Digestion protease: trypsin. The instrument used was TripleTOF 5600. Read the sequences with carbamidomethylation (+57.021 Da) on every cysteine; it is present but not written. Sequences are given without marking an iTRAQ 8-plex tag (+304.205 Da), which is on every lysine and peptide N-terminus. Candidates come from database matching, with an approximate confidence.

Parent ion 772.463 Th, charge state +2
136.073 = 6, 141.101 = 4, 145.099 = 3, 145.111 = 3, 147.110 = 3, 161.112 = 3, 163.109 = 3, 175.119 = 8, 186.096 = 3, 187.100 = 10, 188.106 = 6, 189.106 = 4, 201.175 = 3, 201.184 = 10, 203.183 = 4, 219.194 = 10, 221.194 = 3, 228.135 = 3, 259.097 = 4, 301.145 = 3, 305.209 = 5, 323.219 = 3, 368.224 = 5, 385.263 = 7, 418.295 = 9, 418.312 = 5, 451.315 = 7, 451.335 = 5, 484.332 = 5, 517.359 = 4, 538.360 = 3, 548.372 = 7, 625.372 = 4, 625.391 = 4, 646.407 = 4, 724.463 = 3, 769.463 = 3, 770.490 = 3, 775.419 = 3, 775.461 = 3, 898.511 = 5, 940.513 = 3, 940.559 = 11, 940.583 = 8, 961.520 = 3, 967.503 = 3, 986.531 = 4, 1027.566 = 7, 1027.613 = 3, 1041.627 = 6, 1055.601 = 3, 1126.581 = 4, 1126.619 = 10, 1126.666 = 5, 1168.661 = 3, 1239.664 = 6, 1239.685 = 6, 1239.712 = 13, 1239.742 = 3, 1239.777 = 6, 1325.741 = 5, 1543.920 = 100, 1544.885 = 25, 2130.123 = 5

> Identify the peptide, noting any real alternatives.
LVEEWVVPLR, 99%

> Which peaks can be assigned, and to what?
* 175.119 = y1
* 305.209 = whole tag
* 368.224 = y3-NH3
* 418.295 = b1
* 484.332 = y4
* 517.359 = b2
* 646.407 = b3
* 769.463 = y6
* 775.461 = b4
* 898.511 = y7
* 961.520 = b5
* 1027.566 = y8
* 1126.619 = y9
* 1543.920 = p

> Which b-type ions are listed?
b1, b2, b3, b4 and b5.